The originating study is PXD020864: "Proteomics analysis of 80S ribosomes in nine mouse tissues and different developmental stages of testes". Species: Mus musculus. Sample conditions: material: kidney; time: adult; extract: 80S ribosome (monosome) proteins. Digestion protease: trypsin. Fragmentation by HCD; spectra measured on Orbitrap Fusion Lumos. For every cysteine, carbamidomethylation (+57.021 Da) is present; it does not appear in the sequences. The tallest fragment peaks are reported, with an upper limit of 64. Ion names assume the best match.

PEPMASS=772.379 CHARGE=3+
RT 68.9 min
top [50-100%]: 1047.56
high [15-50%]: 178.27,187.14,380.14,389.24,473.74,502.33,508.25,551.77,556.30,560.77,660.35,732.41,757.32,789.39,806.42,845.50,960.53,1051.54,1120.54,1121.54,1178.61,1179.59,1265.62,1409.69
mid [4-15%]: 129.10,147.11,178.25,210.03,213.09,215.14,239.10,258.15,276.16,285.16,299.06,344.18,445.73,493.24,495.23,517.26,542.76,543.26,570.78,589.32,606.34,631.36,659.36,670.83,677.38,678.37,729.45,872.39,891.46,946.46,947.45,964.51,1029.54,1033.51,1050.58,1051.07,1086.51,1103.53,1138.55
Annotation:
147.11,y1
276.16,y2
389.24,y3
502.33,y4
631.36,y5
732.41,y6
845.50,y7
960.53,y8
1047.56,y9
589.32,b5
660.35,b6
789.39,b7
445.73,b8 2+
947.45,b9
1121.54,b11
129.10,y1-H2O
258.15,y2-H2O
1029.54,y9-H2O
1103.53,b11-H2O
187.14,int LT-CO
215.14,int LT
344.18,int LTE
Leading candidate: (-17.03)-QVQHLAETGSSM(+15.99)SDLTELLEK - 90%
Mods: cyclisation to pyroglutamate on the N-terminus and oxidation on M12
Elemental formula: C97H159N25O38S
Cleavages seen: 15 of 20
Protein: Superkiller complex protein 3 (Skic3, F8VPK0)
Protein's organism: Mus musculus
Order not fixed by the main ion series: Q1-L5